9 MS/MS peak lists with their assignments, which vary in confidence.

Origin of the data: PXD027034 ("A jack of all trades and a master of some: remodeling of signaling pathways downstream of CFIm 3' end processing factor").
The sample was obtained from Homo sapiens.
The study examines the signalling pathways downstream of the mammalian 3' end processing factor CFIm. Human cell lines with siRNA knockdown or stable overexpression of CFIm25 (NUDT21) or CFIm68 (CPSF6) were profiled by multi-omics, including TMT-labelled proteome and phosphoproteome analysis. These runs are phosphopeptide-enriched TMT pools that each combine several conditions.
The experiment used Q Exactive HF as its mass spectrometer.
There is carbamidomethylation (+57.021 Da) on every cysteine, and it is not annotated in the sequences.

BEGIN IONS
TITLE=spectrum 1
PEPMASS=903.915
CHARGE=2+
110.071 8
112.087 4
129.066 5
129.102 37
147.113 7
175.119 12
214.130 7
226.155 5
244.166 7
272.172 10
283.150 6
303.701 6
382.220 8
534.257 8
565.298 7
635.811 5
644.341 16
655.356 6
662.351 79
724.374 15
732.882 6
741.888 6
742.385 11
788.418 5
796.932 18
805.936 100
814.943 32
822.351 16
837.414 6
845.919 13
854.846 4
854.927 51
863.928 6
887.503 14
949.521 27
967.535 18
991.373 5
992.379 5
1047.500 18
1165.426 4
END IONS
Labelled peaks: y1 +K at 147.11, y5 at 565.30, y6 +P at 662.35, y8 +PK at 887.50, b2 +RG at 214.13, y1-18 at 129.10, y6-18 at 644.34, b3-98 at 283.15, b4-98 at 382.22, b7-98 at 655.36, b8-98 at 822.35, b10-98 at 1047.50, precursor-98(2+) at 854.93, imm R-17 at 112.09
Top hit: RGS[Phospho]VSSVS[Phospho]PKPPSSFK 55% / RGSVS[Phospho]SVS[Phospho]PKPPSSFK 25% / RGSVSS[Phospho]VS[Phospho]PKPPSSFK 15%
The doubt is over which residue is modified.
Measured neutral mass: 1805.815 Da

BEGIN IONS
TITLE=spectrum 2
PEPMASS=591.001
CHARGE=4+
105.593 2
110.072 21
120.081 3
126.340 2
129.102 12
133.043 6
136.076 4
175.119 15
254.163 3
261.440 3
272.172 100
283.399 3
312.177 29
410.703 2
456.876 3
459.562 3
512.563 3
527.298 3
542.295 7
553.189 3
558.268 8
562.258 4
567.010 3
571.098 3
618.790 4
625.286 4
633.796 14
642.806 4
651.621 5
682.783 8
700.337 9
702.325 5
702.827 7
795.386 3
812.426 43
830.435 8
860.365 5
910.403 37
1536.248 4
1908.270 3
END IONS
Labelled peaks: nothing assigned
Top hit: no confident match
Measured neutral mass: 2359.975 Da

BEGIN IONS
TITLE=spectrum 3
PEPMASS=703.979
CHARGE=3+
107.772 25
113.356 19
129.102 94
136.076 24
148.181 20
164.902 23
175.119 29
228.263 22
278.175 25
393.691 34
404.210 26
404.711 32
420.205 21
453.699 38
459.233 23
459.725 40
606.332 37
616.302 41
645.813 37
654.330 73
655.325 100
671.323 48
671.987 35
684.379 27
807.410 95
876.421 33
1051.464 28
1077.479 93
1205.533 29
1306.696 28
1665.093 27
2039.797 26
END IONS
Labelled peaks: nothing assigned
Top hit: unassigned
Measured neutral mass: 2108.915 Da

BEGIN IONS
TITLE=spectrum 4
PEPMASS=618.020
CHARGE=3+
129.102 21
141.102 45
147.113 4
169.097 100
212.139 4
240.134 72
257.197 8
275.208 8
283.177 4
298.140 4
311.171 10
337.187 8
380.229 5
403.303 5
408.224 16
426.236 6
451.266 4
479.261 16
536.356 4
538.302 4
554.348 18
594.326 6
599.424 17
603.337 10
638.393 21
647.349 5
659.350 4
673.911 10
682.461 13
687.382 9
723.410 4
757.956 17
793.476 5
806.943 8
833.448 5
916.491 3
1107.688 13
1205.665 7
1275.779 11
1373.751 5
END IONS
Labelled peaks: nothing assigned
Top hit: not identified
Measured neutral mass: 1851.038 Da

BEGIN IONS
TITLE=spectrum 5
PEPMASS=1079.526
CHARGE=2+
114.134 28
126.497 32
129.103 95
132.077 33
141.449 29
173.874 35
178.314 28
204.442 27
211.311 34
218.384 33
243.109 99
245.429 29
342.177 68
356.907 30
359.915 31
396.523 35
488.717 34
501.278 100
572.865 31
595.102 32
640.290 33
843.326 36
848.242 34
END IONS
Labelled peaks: nothing assigned
Top hit: none found
Measured neutral mass: 2157.037 Da

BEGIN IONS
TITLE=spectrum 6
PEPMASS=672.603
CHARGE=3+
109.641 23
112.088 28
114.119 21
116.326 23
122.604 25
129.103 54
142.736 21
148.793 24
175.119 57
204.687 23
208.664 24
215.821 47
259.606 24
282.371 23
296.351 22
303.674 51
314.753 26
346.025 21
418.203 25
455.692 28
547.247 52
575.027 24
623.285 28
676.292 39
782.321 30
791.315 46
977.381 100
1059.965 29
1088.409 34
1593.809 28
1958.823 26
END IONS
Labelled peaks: nothing assigned
Top hit: unknown
Measured neutral mass: 2014.787 Da

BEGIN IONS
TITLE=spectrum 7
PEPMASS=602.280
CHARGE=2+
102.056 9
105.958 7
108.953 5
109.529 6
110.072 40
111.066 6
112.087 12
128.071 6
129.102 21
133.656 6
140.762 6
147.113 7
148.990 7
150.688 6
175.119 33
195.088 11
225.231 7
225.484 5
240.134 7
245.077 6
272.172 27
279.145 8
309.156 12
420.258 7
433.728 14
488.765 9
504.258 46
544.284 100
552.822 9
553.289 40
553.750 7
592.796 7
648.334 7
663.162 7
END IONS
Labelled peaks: nothing assigned
Top hit: no peptide assigned
Measured neutral mass: 1202.545 Da

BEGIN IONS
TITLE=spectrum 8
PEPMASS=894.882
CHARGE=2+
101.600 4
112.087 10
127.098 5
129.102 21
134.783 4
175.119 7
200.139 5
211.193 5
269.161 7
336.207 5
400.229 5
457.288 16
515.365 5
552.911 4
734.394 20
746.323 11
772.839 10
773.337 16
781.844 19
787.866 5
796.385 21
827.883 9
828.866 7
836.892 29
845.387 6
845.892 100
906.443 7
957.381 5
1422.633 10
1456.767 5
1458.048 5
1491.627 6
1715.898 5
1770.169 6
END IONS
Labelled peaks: nothing assigned
Top hit: unknown
Measured neutral mass: 1787.749 Da

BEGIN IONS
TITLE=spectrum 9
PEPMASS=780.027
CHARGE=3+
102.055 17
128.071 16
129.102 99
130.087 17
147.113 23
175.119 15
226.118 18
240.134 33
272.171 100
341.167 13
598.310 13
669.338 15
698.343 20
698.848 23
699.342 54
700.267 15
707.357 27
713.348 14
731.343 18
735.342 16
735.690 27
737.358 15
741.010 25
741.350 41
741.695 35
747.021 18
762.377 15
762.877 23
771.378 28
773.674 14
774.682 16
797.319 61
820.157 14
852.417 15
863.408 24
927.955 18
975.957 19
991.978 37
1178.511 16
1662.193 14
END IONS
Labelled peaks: nothing assigned
Top hit: unassigned
Measured neutral mass: 2337.059 Da